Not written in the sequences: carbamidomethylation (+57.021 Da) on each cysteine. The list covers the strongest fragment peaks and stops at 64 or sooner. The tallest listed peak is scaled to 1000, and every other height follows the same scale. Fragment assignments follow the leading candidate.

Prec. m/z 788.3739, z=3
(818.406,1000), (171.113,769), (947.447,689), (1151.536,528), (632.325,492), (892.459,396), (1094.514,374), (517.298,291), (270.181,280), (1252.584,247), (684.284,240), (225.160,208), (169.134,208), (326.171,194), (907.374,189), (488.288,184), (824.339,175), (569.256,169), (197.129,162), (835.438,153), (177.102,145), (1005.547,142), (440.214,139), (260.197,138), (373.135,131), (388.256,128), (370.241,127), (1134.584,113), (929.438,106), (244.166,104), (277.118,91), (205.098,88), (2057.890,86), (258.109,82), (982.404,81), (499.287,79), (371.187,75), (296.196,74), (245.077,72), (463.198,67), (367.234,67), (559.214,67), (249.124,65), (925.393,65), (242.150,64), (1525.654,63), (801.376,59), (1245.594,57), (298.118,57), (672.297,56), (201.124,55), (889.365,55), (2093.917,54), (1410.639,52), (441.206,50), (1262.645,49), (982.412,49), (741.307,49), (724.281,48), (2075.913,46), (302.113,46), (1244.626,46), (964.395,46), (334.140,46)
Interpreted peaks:
169.13 → internal VP-CO
171.11 → b2
177.10 → internal GF-CO
197.13 → internal VP
205.10 → internal GF
242.15 → internal QL
245.08 → internal ED
249.12 → internal FE-CO
258.11 → internal EQ
260.20 → y2
270.18 → b3
277.12 → internal FE
296.20 → internal VPV
302.11 → internal WD
326.17 → internal PVE
334.14 → internal GFE
367.23 → b4
373.14 → internal ENE
388.26 → y3
440.21 → internal PVEN
463.20 → internal FEW
499.29 → y4-H2O
517.30 → y4
559.21 → internal WDEQ
569.26 → internal PVENE
632.33 → y5
684.28 → internal PVENED
801.38 → y6-NH3
818.41 → y6
929.44 → y7-H2O
947.45 → y7
1094.51 → y8
1151.54 → y9
1252.58 → y10
2075.91 → y18-H2O
2093.92 → y18
Hits: {"VAVPVENEDGTTGFEWDEQLK": "99%"}
Molecular formula: C104H155N25O38 | Calculated monoisotopic mass: 2362.0965 Da | Intensity explained: 73% | Backbone bonds with an ion: 12 of 20 | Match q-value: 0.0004 | Protein: Acetyltransferase component of pyruvate dehydrogenase complex (BJF96_g5500, A0A366Q4P0) | Organism: Verticillium dahliae | Residues whose order the peaks leave open: V1-A2, V5-T11, L20-K21

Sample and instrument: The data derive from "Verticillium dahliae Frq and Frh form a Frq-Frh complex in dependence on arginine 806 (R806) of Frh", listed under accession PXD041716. The sample originates from Verticillium dahliae JR2. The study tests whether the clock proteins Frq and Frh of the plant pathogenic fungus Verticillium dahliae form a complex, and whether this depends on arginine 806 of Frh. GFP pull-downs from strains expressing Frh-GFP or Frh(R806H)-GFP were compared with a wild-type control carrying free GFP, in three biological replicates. The sample: strain: JR2; material: mycelium; medium: simulated xylem medium; time: 2 days; extract: GFP pull-down eluate. Digest: trypsin. For these measurements the instrument was Q Exactive HF. The peak lists were processed by MaxQuant, which moves fragments of known charge to their 1+ m/z.